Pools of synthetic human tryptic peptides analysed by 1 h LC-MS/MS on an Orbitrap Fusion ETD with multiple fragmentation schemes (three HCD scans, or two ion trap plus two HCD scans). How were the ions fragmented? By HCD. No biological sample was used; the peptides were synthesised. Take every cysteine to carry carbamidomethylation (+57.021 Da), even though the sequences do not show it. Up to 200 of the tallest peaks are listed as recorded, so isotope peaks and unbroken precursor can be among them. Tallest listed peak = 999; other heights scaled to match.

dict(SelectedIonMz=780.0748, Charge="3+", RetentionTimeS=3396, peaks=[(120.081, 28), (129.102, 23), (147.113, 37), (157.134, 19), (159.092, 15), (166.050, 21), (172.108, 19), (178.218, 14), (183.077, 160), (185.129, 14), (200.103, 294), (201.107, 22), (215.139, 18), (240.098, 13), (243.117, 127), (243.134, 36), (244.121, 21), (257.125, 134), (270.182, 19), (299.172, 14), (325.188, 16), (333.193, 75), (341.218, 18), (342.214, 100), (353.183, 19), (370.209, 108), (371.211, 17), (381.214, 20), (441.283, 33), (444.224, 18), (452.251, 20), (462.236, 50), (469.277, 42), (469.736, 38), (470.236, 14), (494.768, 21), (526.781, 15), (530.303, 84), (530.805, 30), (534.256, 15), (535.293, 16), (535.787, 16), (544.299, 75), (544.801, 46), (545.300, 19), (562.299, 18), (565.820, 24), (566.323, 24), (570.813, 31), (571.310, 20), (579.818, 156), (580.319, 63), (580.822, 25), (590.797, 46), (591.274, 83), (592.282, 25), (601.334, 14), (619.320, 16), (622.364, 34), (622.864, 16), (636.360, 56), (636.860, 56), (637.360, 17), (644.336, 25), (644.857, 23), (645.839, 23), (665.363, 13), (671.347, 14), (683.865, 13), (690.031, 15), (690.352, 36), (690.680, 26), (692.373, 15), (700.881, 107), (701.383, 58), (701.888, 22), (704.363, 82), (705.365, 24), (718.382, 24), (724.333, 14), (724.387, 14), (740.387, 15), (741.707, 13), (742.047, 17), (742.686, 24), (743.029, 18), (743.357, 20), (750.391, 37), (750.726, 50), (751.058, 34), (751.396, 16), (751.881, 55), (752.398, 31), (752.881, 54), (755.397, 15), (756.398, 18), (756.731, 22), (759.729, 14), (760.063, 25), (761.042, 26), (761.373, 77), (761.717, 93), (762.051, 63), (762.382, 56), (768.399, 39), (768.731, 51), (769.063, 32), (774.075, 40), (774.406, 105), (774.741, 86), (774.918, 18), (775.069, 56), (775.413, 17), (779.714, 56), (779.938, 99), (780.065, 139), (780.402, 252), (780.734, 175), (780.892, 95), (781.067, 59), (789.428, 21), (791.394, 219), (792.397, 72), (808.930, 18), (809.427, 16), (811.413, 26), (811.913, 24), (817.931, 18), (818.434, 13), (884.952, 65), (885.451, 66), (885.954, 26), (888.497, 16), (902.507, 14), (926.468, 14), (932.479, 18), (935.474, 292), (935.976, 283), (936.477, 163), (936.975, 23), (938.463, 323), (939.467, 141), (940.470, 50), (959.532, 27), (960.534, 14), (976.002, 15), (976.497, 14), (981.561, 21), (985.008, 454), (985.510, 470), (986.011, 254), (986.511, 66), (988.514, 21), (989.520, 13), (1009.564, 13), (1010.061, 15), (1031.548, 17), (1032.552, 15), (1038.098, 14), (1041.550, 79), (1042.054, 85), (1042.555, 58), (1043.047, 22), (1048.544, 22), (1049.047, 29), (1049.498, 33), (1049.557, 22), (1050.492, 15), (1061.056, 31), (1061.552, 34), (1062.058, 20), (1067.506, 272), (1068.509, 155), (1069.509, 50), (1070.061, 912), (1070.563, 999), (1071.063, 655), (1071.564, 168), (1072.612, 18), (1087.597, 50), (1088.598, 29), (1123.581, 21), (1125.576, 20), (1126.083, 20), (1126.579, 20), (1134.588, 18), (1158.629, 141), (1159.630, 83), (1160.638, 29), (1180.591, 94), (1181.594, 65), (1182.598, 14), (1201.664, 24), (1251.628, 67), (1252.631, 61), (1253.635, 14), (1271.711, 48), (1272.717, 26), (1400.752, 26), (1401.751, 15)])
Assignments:
mz,ion
147.113,y1
333.193,y2
462.236,y3
591.274,y4
704.363,y5
791.394,y6
938.463,y7
469.736,y7++
1067.506,y8
534.256,y8++
1180.591,y9
590.797,y9++
1251.628,y10
811.413,y13++
884.952,y14++
935.474,y15++
985.008,y16++
1041.550,y17++
1070.061,y18++
756.398,y19+++
200.103,b2
257.125,b3
370.209,b4
469.277,b5
988.514,b9
494.768,b9++
1087.597,b10
544.299,b10++
1158.629,b11
579.818,b11++
1271.711,b12
636.360,b12++
1400.752,b13
700.881,b13++
817.931,b15++
129.102,y1-H2O
444.224,y3-H2O
1049.498,y8-H2O
926.468,y15-H2O++
976.002,y16-H2O++
1061.056,y18-H2O++
1125.576,y19-NH3++
183.077,b2-NH3
240.098,b3-NH3
353.183,b4-NH3
452.251,b5-NH3
535.293,b10-H2O++
535.787,b10-NH3++
570.813,b11-H2O++
692.373,b13-NH3++
808.930,b15-H2O++
172.108,a2
342.214,a4
441.283,a5
960.534,a9
774.075,precursor-H2O+++
157.134,internal AI-CO
185.129,internal AI
215.139,internal IE-CO
243.134,internal IE
270.182,internal GLV
299.172,internal QGL
120.081,immonium F
159.092,immonium W
201.107,b2 isotope
371.211,b4 isotope
470.236,y7++ isotope
544.801,b10++ isotope
545.300,b10++ 2nd isotope
571.310,b11-H2O++ isotope
580.319,b11++ isotope
580.822,b11++ 2nd isotope
592.282,y4 isotope
636.860,b12++ isotope
637.360,b12++ 2nd isotope
701.383,b13++ isotope
701.888,b13++ 2nd isotope
705.365,y5 isotope
756.731,y19+++ isotope
774.406,precursor-H2O+++ isotope
774.741,precursor-H2O+++ 2nd isotope
775.069,precursor-H2O+++ 3rd isotope
792.397,y6 isotope
809.427,b15-H2O++ isotope
811.913,y13++ isotope
818.434,b15++ isotope
885.451,y14++ isotope
885.954,y14++ 2nd isotope
935.976,y15++ isotope
936.477,y15++ 2nd isotope
936.975,y15++ 3rd isotope
939.467,y7 isotope
940.470,y7 2nd isotope
976.497,y16-H2O++ isotope
985.510,y16++ isotope
986.011,y16++ 2nd isotope
986.511,y16++ 3rd isotope
989.520,b9 isotope
1042.054,y17++ isotope
1042.555,y17++ 2nd isotope
1043.047,y17++ 3rd isotope
1050.492,y8-H2O isotope
1061.552,y18-H2O++ isotope
1062.058,y18-H2O++ 2nd isotope
1068.509,y8 isotope
1069.509,y8 2nd isotope
1070.563,y18++ isotope
1071.063,y18++ 2nd isotope
1071.564,y18++ 3rd isotope
1088.598,b10 isotope
1126.083,y19-NH3++ isotope
1126.579,y19-NH3++ 2nd isotope
1159.630,b11 isotope
1160.638,b11 2nd isotope
1181.594,y9 isotope
1182.598,y9 2nd isotope
1252.631,y10 isotope
1253.635,y10 2nd isotope
1272.717,b12 isotope
1401.751,b13 isotope
Potential peptides: {"AQGLVTFRDVAIEFSLEEWK": "99%"}
Modifications: none
Chemical formula: C108H164N26O32
Theoretical neutral mass: 2337.2005 Da
Mass error: +0.9 ppm
Bonds covered: 18 of 19
Neutral mass: 2337.203 Da
Order not fixed by the main ion series: R8-D9